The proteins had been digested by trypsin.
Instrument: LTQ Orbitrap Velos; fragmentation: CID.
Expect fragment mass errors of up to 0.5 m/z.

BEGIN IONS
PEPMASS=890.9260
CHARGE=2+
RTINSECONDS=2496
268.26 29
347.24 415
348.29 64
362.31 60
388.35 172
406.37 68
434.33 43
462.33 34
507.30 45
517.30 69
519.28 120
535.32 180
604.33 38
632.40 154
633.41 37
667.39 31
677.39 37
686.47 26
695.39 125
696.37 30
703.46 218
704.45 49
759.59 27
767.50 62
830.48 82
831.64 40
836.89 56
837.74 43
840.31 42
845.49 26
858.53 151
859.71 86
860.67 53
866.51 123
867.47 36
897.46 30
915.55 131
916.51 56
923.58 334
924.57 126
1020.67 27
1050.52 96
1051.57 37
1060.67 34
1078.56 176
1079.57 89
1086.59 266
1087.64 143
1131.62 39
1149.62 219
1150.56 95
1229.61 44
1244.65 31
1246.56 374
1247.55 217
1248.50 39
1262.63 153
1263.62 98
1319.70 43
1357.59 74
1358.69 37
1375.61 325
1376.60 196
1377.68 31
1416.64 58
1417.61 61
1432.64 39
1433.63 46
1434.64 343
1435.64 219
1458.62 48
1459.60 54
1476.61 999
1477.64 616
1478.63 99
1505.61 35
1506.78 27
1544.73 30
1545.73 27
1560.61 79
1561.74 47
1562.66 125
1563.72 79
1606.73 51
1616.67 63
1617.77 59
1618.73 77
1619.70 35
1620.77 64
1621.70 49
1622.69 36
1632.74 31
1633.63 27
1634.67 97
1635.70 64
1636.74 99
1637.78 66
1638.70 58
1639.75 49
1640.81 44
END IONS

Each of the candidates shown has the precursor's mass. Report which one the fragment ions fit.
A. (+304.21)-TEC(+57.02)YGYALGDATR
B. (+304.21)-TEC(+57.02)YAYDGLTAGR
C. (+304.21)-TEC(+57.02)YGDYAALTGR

Answer: A, (+304.21)-TEC(+57.02)YGYALGDATR.

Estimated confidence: 99%
What each peak is:
m/z 347.24: y3
m/z 462.33: y4
m/z 519.28: y5
m/z 632.40: y6
m/z 703.46: y7
m/z 866.51: y8
m/z 923.58: y9
m/z 1086.59: y10
m/z 1246.56: y11
m/z 1375.61: y12
m/z 406.37: b1
m/z 535.32: b2
m/z 695.39: b3
m/z 858.53: b4
m/z 915.55: b5
m/z 1078.56: b6
m/z 1149.62: b7
m/z 1262.63: b8
m/z 1319.70: b9
m/z 1434.64: b10
m/z 1505.61: b11
m/z 1606.73: b12
m/z 686.47: y7-NH3
m/z 1229.61: y11-NH3
m/z 1357.59: y12-H2O
m/z 517.30: b2-H2O
m/z 677.39: b3-H2O
m/z 897.46: b5-H2O
m/z 1131.62: b7-H2O
m/z 1244.65: b8-H2O
m/z 1416.64: b10-H2O
m/z 507.30: a2
m/z 667.39: a3
m/z 830.48: a4
m/z 1050.52: a6
m/z 633.41: y6 M+1
m/z 696.37: b3 M+1
m/z 704.45: y7 M+1
m/z 859.71: b4 M+1
m/z 867.47: y8 M+1
m/z 916.51: b5 M+1
m/z 924.57: y9 M+1
m/z 1079.57: b6 M+1
m/z 1087.64: y10 M+1
m/z 1150.56: b7 M+1
m/z 1247.55: y11 M+1
m/z 1263.62: b8 M+1
m/z 1376.60: y12 M+1
m/z 1435.64: b10 M+1
m/z 1506.78: b11 M+1